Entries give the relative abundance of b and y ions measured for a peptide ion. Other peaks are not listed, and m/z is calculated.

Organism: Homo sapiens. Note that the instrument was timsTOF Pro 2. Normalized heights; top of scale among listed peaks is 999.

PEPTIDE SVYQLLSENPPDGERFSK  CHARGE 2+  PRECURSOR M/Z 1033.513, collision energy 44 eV
381.213 284 [y3+], 723.378 175 [y6+], 1032.511 195 [y9+], 1034.515 999 [b9+], 1146.554 96 [y10+], 1362.628 66 [y12+], 1588.797 132 [y14+]

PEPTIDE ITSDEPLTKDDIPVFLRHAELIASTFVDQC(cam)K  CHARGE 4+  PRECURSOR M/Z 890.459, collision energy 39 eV
307.143 380 [y2+], 417.198 624 [b4+], 435.202 547 [y3+], 449.210 653 [y7++], 492.726 596 [y8++], 493.264 538 [b9++], 528.245 500 [y9++], 546.241 394 [b5+]
550.229 543 [y4+], 608.291 999 [b11++], 649.297 817 [y5+], 664.833 466 [b12++], 796.366 672 [y6+], 809.898 629 [y14++], 836.427 125 [b15++], 857.425 572 [b8+]
892.969 307 [b16++], 897.413 341 [y7+], 944.491 365 [y16++], 984.445 898 [y8+], 1018.025 351 [y17++], 1039.549 538 [b18++], 1055.483 577 [y9+], 1067.559 495 [y18++]
1075.068 476 [b19++], 1116.086 485 [y19++], 1139.589 500 [b20++], 1168.567 307 [y10+], 1172.628 245 [y20++], 1196.131 355 [b21++], 1215.574 279 [b11+], 1230.141 375 [y21++]
1252.673 365 [b22++], 1281.651 341 [y11+], 1328.658 53 [b12+]

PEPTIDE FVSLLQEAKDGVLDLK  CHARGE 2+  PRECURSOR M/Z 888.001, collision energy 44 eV
260.197 770 [y2+], 375.224 526 [y3+], 447.260 999 [b4+], 488.308 398 [y4+], 560.344 466 [b5+], 644.398 472 [y6+], 759.425 371 [y7+], 817.445 655 [b7+]
887.520 182 [y8+], 888.483 554 [b8+], 958.557 648 [y9+], 1016.578 398 [b9+], 1087.599 283 [y10+], 1215.658 142 [y11+], 1287.694 385 [b12+], 1328.742 364 [y12+]
1400.778 358 [b13+], 1515.805 378 [b14+], 1628.889 358 [b15+]

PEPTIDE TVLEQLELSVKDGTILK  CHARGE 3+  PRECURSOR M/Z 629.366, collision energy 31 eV
373.281 999 [y3+], 531.350 685 [y5+], 646.377 489 [y6+], 658.395 685 [y12++], 722.424 685 [y13++], 786.946 401 [y14++], 843.488 160 [y15++], 926.519 438 [b8+]
960.572 241 [y9+], 1355.742 66 [b12+]

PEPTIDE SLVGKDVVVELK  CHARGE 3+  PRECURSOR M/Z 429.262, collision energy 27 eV
260.197 574 [y2+], 389.239 706 [y3+], 465.287 591 [y8++], 488.308 477 [y4+], 493.798 620 [y9++], 543.332 528 [y10++], 587.376 976 [y5+], 600.335 586 [b6+]
686.445 655 [y6+], 699.404 574 [b7+], 801.472 999 [y7+], 929.567 402 [y8+], 986.588 459 [y9+]

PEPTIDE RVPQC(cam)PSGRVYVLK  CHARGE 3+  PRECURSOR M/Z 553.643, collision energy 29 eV
359.265 229 [y3+], 481.288 422 [b4+], 509.806 233 [y9++], 522.329 220 [y4+], 569.301 275 [b10++], 621.397 193 [y5+], 641.319 246 [b5+], 650.833 999 [b11++]
700.367 580 [b12++], 756.909 429 [b13++], 834.520 174 [y7+], 921.552 262 [y8+], 1018.604 279 [y9+], 1178.635 200 [y10+]